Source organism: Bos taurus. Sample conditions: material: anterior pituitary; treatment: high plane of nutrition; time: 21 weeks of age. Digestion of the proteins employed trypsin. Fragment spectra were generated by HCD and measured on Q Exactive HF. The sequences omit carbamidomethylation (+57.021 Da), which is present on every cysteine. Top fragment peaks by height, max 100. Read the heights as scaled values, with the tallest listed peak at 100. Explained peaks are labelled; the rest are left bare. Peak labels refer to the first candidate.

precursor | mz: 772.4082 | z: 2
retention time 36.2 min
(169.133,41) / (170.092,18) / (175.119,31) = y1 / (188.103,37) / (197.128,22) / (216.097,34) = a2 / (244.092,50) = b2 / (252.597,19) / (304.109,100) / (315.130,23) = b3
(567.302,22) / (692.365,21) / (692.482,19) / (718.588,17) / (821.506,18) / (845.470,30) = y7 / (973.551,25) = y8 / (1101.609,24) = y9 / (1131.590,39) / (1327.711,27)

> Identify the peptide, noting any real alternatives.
{"NEAQQKSDLELLR": "very high"}